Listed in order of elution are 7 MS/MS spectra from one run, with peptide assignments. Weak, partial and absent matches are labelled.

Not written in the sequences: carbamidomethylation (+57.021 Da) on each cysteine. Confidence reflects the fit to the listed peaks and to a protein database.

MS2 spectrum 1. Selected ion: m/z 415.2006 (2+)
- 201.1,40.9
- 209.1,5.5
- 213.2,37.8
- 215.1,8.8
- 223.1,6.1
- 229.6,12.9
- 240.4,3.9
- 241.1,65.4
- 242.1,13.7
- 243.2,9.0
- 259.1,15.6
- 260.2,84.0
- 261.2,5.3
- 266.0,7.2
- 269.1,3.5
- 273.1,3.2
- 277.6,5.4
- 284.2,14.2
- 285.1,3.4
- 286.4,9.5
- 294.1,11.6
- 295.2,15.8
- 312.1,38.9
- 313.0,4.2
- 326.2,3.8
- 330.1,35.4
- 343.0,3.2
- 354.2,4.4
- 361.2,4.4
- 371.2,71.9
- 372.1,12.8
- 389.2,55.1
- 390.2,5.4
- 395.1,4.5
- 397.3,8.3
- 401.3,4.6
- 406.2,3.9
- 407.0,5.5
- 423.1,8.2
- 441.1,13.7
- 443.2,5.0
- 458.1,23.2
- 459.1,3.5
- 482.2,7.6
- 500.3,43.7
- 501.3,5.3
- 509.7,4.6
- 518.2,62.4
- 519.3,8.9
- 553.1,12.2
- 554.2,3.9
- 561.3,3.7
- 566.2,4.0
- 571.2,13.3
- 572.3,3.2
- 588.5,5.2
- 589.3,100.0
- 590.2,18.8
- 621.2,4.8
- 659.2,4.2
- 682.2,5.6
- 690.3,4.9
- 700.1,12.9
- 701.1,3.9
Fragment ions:
260.2 y2
389.2 y3
518.2 y4
589.3 y5
295.2 y5++
241.1 b2
312.1 b3
441.1 b4
682.2 y6-H2O
223.1 b2-H2O
294.1 b3-H2O
423.1 b4-H2O
213.2 a2
284.2 a3
390.2 y3 M+1
519.3 y4 M+1
590.2 y5 M+1
Assignment: EE(-h2o)AEELK 55% / E(-h2o)EAEELK 15% / EEAE(-h2o)ELK 15% / something unlisted 15%
Measured neutral mass: 828.387 Da

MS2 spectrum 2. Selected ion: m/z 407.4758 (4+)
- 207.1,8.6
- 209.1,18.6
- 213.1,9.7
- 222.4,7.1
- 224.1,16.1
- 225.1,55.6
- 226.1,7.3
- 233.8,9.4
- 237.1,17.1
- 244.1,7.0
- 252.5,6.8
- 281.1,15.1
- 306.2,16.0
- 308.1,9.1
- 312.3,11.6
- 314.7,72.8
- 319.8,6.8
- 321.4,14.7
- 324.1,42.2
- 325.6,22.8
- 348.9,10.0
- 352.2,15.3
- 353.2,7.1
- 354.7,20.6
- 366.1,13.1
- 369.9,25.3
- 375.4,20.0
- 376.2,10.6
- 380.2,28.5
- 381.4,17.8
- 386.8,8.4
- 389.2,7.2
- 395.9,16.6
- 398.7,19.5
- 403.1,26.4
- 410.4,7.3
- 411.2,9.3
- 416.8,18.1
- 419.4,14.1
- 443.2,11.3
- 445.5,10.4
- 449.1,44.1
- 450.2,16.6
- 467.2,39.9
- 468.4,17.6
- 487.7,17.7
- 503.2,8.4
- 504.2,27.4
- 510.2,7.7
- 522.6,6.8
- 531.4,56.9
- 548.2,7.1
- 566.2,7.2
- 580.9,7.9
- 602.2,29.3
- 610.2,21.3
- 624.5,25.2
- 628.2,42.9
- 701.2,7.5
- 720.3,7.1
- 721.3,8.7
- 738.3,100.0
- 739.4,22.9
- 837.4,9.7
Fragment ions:
504.2 y4
252.5 y4++
738.3 y6
837.4 y7
419.4 y7++
487.7 y8++
531.4 y9++
580.9 y10++
467.2 b5
566.2 b6
395.9 b8++
445.5 b9++
720.3 y6-H2O
721.3 y6-NH3
224.1 b2-H2O
225.1 b2-NH3
281.1 b3-H2O
380.2 b4-H2O
449.1 b5-H2O
548.2 b6-H2O
403.1 parent-H2O++++
450.2 b5-H2O M+1
739.4 y6 M+1
Assignment: QIGVS(-h2o)VSHVPHSNRK 75% / something unlisted 25%
Measured neutral mass: 1625.874 Da

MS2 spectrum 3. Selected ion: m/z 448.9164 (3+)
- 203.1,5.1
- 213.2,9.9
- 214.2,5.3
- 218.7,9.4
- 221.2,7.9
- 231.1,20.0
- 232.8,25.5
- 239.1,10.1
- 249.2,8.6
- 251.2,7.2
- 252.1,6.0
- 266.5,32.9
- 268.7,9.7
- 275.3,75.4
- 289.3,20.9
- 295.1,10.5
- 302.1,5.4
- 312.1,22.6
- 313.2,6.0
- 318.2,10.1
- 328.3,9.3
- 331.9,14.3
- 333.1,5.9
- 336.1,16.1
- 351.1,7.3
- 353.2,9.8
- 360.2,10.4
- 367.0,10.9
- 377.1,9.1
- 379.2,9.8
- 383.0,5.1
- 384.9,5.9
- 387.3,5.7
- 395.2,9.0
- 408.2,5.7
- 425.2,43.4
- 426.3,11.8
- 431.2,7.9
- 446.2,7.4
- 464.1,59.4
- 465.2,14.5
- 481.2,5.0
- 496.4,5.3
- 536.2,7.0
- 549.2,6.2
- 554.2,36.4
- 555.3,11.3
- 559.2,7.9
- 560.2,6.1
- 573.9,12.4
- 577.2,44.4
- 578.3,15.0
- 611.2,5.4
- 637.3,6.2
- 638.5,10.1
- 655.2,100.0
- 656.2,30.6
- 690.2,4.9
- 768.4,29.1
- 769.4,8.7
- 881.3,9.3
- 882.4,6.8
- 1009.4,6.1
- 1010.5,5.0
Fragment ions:
312.1 y2
425.2 y3
554.2 y4
655.2 y5
328.3 y5++
768.4 y6
1009.4 y8
573.9 y9++
336.1 b3
464.1 b4
232.8 b4++
577.2 b5
289.3 b5++
690.2 b6
408.2 y3-NH3
536.2 y4-H2O
637.3 y5-H2O
318.2 b3-H2O
446.2 b4-H2O
213.2 y3++ or y5-H2O+++
426.3 y3 M+1
465.2 b4 M+1
555.3 y4 M+1
578.3 b5 M+1
656.2 y5 M+1
769.4 y6 M+1
Assignment: PTHQIITELHR 99%
PTMs: none
Measured neutral mass: 1343.727 Da

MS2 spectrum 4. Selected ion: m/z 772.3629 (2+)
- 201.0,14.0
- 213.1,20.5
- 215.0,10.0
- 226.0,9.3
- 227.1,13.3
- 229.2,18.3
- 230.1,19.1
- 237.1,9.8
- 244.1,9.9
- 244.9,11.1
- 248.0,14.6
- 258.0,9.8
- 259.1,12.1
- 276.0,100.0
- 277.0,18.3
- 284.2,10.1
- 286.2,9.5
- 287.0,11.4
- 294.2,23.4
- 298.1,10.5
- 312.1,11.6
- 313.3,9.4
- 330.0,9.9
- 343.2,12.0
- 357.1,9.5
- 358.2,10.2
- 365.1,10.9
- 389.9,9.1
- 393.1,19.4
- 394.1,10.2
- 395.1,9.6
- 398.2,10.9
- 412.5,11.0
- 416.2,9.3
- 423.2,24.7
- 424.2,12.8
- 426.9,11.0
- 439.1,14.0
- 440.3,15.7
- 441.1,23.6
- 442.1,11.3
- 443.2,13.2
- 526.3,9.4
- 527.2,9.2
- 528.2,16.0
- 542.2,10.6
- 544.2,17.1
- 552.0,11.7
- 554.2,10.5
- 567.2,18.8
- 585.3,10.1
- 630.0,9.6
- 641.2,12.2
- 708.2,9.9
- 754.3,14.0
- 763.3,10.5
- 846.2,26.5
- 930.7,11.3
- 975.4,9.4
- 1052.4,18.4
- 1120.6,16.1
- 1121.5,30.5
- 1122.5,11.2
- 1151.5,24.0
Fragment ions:
439.1 y3
567.2 y4
1120.6 y9
423.2 b3
248.0 a2
258.0 b2-H2O or y2-H2O
276.0 b2 or y2
Assignment: CDFPDVEIKYEK with an M+1 precursor 25% / something unlisted 75%
Measured neutral mass: 1542.711 Da (M+1 peak)

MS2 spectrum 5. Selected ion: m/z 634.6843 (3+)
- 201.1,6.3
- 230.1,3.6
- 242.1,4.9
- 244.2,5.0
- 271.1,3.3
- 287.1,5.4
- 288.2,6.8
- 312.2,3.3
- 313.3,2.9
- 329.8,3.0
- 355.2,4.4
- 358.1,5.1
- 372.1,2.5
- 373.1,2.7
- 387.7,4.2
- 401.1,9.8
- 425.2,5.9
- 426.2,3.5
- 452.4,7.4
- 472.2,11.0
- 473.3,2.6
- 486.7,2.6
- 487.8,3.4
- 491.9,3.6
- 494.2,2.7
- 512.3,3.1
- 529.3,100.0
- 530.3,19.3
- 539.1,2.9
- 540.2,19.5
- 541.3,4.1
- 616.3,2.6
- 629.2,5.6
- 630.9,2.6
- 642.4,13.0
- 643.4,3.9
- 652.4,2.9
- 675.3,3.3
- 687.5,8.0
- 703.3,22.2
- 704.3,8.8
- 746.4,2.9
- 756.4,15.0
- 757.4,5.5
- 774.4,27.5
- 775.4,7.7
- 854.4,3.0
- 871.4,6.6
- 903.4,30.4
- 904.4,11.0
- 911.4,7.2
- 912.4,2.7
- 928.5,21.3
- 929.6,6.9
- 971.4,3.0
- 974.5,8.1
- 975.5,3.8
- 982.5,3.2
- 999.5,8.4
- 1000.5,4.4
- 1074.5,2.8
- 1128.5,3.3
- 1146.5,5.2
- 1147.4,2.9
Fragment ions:
288.2 y2
401.1 y3
472.2 y4
529.3 y5
642.4 y6
756.4 y7
871.4 y8
928.5 y9
999.5 y10
1128.5 y11
312.2 b2
425.2 b3
540.2 b4
703.3 b5
774.4 b6
387.7 b6++
903.4 b7
974.5 b8
487.8 b8++
1146.5 b10
854.4 y8-NH3
911.4 y9-NH3
982.5 y10-NH3
675.3 a5
746.4 a6
473.3 y4 M+1
530.3 y5 M+1
541.3 b4 M+1
643.4 y6 M+1
704.3 b5 M+1
775.4 b6 M+1
904.4 b7 M+1
912.4 y9-NH3 M+1
929.6 y9 M+1
975.5 b8 M+1
1000.5 y10 M+1
1147.4 b10 M+1
Assignment: K(but)LLDYAEAGDNIGALLR 70% / something unlisted 30%
Measured neutral mass: 1901.031 Da

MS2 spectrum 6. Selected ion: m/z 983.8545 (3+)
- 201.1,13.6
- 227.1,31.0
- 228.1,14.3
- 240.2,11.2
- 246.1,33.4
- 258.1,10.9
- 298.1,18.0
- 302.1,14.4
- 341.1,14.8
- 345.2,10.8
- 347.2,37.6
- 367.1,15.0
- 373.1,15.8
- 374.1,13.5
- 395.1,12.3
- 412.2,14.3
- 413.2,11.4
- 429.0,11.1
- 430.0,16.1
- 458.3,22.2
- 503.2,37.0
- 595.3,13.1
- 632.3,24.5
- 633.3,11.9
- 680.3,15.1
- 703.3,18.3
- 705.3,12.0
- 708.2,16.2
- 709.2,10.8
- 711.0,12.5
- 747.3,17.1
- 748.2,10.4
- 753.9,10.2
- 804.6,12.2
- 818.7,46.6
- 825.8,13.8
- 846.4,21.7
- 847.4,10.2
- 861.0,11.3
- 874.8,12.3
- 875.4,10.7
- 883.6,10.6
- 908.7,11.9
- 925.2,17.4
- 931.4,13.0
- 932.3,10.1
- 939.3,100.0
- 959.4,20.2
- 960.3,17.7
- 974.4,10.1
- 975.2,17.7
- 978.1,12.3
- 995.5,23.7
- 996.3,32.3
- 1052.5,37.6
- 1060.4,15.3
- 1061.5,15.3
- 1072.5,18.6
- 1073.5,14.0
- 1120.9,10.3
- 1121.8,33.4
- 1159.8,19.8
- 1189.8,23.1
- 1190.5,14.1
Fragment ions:
246.1 y2
347.2 y3
503.2 y5
632.3 y6
747.3 y7
846.4 y8
959.4 y9
1072.5 y10
1120.9 y20++
1189.8 y21++
227.1 b2
298.1 b3
458.3 b4
753.9 b13++
818.7 b14++
874.8 b15++
939.3 b16++
995.5 b17++
1052.5 b18++
680.3 a6 or b12-H2O++
633.3 y6 M+1
748.2 y7 M+1
847.4 y8 M+1
1073.5 y10 M+1
Assignment: IIACLHGPERTEEELQLIVDEGVTVK with an M+1 precursor 98%
PTMs: only the fixed ones
Measured neutral mass: 2948.542 Da (M+1 peak)

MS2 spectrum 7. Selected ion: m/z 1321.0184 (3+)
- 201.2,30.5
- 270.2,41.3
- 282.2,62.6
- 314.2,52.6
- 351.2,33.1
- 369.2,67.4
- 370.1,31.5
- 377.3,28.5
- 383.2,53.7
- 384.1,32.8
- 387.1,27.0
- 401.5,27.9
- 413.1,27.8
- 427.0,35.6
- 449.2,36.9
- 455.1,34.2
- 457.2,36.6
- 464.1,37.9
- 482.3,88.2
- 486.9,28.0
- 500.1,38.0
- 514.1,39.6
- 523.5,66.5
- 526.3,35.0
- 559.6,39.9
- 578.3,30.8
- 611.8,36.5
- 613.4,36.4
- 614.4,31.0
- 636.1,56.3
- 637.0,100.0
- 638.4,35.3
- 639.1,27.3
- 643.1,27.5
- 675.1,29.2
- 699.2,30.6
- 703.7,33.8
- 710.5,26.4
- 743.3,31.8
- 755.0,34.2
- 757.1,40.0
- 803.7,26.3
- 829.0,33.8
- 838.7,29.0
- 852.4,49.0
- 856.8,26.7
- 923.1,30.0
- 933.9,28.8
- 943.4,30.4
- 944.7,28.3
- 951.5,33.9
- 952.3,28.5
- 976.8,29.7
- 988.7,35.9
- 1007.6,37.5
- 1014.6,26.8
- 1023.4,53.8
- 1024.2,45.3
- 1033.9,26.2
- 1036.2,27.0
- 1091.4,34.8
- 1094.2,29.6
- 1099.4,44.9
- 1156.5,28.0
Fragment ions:
636.1 y5
951.5 y8
1023.4 y19++
387.1 b4
500.1 b5
613.4 b6
943.4 b9
1014.6 y19-H2O++
710.5 y20-H2O+++ or b7-H2O
Assignment: VSLSILDQSPVSEGSNAETALQQTVALAQAAEDLGYKR with an M+1 precursor 70% / VSLSILDQSPVSEGSNAETALQQTVALAQ(deam)AAEDLGYKR 15% / something unlisted 15%
Measured neutral mass: 3960.033 Da (M+1 peak)

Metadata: Biological source: Bacillus subtilis subsp. subtilis NCIB 3610 = ATCC 6051 = DSM 10. Experimental condition: strain: NCIB 3610; material: pellicle biofilm cells; time: 28 h. The peptides come from proteins digested with trypsin. The fragments were produced by HCD. MS2 resolution: low (0.5 m/z tolerance).